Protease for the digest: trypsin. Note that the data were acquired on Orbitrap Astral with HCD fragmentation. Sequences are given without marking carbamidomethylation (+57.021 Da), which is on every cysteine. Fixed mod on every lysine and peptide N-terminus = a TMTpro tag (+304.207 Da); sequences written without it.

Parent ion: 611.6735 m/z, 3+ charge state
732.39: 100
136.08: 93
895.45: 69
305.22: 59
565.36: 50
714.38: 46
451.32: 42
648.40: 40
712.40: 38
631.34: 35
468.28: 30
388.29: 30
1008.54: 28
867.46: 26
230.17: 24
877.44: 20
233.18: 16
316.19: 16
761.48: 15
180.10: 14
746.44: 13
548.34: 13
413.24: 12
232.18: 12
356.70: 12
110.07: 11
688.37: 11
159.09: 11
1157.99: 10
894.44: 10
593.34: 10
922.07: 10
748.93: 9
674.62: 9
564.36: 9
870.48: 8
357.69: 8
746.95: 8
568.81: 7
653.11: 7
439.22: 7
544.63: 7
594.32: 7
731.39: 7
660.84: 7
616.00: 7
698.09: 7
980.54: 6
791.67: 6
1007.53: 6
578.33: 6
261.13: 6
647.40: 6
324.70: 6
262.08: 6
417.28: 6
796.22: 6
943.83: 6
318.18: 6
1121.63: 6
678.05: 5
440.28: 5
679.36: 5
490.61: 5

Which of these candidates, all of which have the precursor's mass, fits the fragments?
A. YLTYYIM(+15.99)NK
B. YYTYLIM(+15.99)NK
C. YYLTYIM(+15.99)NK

Answer: B

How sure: confident, 99%
What each peak is: 451.32 y1; 565.36 y2; 712.40 y3; 356.70 y3 2+; 413.24 y4 2+; 468.28 b1; 631.34 b2; 732.39 b3; 895.45 b4; 1008.54 b5; 1121.63 b6; 548.34 y2-NH3; 648.40 y3-CH4SO; 324.70 y3-CH4SO 2+; 761.48 y4-CH4SO; 714.38 b3-H2O; 877.44 b4-H2O; 440.28 a1; 867.46 a4; 980.54 a5; 261.13 int IM(+15.99); 262.08 int M(+15.99)N; 136.08 imm(Y); 305.22 tag ion